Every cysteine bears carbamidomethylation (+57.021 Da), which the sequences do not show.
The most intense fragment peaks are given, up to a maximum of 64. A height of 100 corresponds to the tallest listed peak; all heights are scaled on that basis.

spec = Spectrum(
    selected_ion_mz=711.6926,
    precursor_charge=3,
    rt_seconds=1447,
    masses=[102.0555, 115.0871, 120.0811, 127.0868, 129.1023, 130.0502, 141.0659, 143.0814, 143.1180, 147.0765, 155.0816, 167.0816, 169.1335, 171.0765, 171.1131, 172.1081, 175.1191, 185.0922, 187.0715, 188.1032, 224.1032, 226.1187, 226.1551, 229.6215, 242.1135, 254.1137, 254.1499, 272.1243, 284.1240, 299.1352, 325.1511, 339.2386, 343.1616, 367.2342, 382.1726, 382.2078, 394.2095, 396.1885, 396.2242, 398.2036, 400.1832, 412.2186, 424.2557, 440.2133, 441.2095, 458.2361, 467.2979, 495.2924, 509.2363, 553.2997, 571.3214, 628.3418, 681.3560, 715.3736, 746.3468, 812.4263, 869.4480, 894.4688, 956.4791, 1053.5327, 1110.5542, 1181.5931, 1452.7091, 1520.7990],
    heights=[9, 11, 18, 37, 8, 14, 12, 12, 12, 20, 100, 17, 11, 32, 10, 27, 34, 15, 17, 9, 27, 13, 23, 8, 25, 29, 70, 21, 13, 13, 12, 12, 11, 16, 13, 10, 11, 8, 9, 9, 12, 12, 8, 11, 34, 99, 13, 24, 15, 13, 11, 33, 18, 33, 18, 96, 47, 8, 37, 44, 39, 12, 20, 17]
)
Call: GEPGVLGAP[Oxidation]GTAGPSGPSGLPGER (medium)
Peak identities: 102.0555 imm E | 127.0868 int PG-CO | 143.0814 int P[Oxidation]G-CO | 143.1180 int LG-CO | 155.0816 int PG | 171.0765 int P[Oxidation]G | 171.1131 int LG | 175.1191 y1 | 185.0922 int AP[Oxidation] | 187.0715 b2 | 226.1187 int AGP | 229.6215 y4²⁺ | 242.1135 int GAP[Oxidation] | 254.1137 int P[Oxidation]GT-H2O | 254.1499 int PGV | 272.1243 int P[Oxidation]GT | 284.1240 b3 | 299.1352 int GAP[Oxidation]G | 343.1616 int AP[Oxidation]GT | 367.2342 int PGVL | 398.2036 y8-NH3²⁺ | 400.1832 int P[Oxidation]GTAG | 412.2186 a5 | 424.2557 int PGVLG | 440.2133 b5 | 441.2095 y4-NH3 | 458.2361 y4 | 495.2924 int PGVLGA | 553.2997 b6 | 571.3214 y5 | 628.3418 y6 | 681.3560 b8 | 715.3736 y7 | 812.4263 y8 | 869.4480 y9 | 956.4791 y10 | 1053.5327 y11 | 1110.5542 y12 | 1181.5931 y13 | 1452.7091 y16

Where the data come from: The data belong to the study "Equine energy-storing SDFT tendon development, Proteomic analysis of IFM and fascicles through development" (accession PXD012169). The sample analysed here came from Equus caballus. Recorded for this sample: material: superficial digital flexor tendon fascicles; time: 1-2 years. Peptides were generated by digestion with trypsin. Run on Q Exactive.